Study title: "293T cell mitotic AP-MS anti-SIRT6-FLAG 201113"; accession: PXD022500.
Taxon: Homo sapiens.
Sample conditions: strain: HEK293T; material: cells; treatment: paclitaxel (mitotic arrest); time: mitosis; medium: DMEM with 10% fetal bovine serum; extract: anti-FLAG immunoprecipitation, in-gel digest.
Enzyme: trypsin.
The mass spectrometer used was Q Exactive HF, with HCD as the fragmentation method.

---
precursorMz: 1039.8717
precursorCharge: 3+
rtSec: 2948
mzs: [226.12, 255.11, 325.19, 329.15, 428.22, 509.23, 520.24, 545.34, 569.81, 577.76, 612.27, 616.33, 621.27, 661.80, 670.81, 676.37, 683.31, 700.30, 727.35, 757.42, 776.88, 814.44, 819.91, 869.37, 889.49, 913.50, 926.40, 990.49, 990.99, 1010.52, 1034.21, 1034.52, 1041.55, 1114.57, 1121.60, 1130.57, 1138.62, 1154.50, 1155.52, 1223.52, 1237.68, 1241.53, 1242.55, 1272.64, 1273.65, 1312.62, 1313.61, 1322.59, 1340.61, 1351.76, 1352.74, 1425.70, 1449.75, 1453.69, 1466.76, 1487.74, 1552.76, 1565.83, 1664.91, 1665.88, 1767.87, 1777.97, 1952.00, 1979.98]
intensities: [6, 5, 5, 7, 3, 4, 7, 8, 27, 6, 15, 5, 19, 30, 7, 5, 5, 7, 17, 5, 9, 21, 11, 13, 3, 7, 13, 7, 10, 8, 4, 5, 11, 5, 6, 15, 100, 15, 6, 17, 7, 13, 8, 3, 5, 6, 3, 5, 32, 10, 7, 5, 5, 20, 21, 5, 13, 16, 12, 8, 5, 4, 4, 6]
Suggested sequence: DRPQE(+57.02)ADGIDSVIVVDNVPQVGPDRLEK
Confidence: doubtful, 35%
Runners-up: D(+57.02)RPQEADGIDSVIVVDNVPQVGPDRLEK (doubtful, 15%); (+57.02)-DRPQEADGIDSVIVVDNVPQVGPDRLEK (doubtful, 10%)
Fragment matches for the leading candidate: y10 = 1138.62, b12 = 1340.61, b12-H2O²⁺ = 661.80, y10²⁺ = 569.81, y13 = 1466.76, y7 = 814.44, b13 = 1453.69, b11²⁺ = 621.27, b13²⁺ = 727.35, b11-H2O = 1223.52, y14 = 1565.83, b11-H2O²⁺ = 612.27, b10 = 1154.50, b7 = 869.37, b14 = 1552.76, b8 = 926.40, b11 = 1241.53, y15 = 1664.91, b18²⁺+i = 990.99, b14²⁺ = 776.88, y4 = 545.34, b9²⁺ = 520.24, b12²⁺ = 670.81, y11 = 1237.68, y8 = 913.50, b18²⁺ = 990.49, b10²⁺ = 577.76, b18 = 1979.98, int PQ = 226.12, y10-NH3 = 1121.60, y12²⁺ = 676.37, y6 = 757.42, b12-H2O = 1322.59, b5 = 683.31, a13 = 1425.70, b2-NH3 = 255.11, int VPQ = 325.19, y16 = 1777.97, y16²⁺ = 889.49, int VVDN = 428.22